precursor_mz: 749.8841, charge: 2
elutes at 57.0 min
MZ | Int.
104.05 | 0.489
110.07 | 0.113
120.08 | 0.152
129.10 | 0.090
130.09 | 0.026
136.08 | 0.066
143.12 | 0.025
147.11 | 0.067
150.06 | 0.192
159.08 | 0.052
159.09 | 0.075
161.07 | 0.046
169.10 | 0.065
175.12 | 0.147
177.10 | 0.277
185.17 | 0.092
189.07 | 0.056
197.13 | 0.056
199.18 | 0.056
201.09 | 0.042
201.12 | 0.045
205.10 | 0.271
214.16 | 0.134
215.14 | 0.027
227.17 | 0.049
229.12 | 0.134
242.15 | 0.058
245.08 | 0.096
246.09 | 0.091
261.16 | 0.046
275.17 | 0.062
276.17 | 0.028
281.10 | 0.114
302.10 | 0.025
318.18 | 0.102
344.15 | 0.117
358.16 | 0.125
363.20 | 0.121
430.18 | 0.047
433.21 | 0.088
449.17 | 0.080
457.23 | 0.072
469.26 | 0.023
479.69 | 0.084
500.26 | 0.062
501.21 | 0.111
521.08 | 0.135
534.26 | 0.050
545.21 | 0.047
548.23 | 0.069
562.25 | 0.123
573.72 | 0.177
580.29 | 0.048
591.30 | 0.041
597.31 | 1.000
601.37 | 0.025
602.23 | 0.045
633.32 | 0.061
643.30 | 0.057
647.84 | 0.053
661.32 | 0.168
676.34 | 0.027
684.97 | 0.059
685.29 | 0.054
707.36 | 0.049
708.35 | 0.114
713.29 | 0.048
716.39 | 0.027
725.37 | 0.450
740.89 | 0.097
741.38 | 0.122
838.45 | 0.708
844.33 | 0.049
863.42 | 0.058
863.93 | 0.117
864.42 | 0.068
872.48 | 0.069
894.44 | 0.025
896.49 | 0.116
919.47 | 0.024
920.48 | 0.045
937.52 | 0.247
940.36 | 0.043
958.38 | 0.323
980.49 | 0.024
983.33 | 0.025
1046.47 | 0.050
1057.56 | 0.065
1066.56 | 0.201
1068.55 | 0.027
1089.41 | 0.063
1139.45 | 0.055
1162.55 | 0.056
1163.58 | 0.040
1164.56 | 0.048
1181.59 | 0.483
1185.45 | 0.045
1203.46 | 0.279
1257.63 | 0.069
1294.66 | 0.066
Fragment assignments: y1 (175.12); y2 (276.17); y3 (363.20); y4 (500.26); y5 (597.31); y6 (725.37); y7 (838.45); y8 (937.52); y8^2 (469.26); y9 (1066.56); y10 (1181.59); y10^2 (591.30); y11^2 (647.84); b2 (205.10); b3 (318.18); b4 (433.21); b5 (562.25); b6 (661.32); y5-17 (580.29); y6-18 (707.36); y10-18 (1163.58); y10-17 (1164.56); b6-18 (643.30); a2 (177.10); a5 (534.26); int ID-28 (201.12); int IQ-28 (214.16); int ID (229.12); int IQ (242.15); int DE (245.08); int FI (261.16); int DEV (344.15); int IDE (358.16); int IDEV (457.23); Imm-H (110.07); Imm-F (120.08)
Best hit: GFIDEVIQPHSTR (confidence 99%)
Modified residues: none | Monoisotopic mass: 1497.7576 Da | Matched intensity: 54% | Species: Paracoccus denitrificans | Measured neutral mass: 1497.754 Da | Residues the ladder does not order: G1-F2

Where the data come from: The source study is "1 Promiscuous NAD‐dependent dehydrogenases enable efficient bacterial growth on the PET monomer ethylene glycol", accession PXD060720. This sample is of Paracoccus denitrificans SD1 origin. Recorded for this sample: material: cells. Proteolysis was carried out with trypsin. The mass spectrometer used was Orbitrap Exploris 480, with HCD as the fragmentation method.